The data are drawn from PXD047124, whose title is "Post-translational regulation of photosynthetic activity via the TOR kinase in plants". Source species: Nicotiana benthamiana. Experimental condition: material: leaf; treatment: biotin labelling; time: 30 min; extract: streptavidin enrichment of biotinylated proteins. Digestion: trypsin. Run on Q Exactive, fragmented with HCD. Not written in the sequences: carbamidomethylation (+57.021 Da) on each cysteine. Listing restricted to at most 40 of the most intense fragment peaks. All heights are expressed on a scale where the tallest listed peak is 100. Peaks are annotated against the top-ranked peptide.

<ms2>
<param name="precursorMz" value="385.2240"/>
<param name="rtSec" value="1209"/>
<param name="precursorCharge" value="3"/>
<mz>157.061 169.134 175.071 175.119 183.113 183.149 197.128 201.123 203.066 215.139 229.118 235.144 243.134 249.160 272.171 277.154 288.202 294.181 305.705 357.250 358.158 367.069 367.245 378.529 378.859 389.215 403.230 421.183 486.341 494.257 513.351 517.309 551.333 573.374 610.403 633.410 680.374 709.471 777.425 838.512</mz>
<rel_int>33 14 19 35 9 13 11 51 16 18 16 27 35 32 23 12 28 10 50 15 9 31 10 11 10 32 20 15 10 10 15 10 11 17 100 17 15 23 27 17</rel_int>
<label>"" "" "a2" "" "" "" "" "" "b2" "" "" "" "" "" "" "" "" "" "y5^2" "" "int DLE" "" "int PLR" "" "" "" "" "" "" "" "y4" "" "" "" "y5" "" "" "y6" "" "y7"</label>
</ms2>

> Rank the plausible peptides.
SDLEVPLRPK
Match confidence: 0.99

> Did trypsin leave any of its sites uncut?
None were missed.

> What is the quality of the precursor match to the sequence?
Error in ppm: -0.1 (calculated m/z 385.2240).

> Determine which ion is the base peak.
m/z 610.403, ion y5, the last 5 residues (PLRPK), charge 1+.

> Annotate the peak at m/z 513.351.
m/z 513.351: y4, the last 4 residues (LRPK), charge 1+.